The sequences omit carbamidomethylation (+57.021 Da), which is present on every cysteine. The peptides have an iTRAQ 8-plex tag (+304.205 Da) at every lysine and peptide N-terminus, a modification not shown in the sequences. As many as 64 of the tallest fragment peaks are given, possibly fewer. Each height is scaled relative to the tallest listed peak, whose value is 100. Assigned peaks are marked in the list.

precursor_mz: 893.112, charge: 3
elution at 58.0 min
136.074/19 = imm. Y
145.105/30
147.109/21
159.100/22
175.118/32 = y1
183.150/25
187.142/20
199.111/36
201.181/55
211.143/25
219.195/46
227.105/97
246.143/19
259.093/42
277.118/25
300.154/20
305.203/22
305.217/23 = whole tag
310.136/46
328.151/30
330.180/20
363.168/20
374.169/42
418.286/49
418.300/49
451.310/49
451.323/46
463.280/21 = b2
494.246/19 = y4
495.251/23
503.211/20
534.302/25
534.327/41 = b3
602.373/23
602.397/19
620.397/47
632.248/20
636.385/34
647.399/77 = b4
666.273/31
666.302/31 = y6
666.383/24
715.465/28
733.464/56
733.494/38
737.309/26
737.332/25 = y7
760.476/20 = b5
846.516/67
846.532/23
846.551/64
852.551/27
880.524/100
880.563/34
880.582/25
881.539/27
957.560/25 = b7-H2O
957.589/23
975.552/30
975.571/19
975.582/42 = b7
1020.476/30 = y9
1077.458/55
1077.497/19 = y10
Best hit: GTAILNTIFDSYGPWAGDMSTR
Match probability: 90%
Modifications: only the fixed ones
Chemical formula: C112[13C]7H181N30[15N]O37S
Monoisotopic mass: 2676.3161 Da
Bonds covered: 11 of 21
Neutral mass: 2676.314 Da

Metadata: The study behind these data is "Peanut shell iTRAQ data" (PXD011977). The sample was prepared from Arachis hypogaea. Recorded for this sample: run type: fraction series; material: shell; extract: high-pH reversed-phase peptide fraction; itraq channels: mixed treatment conditions. Digest: trypsin. What were the spectra measured on? TripleTOF 5600.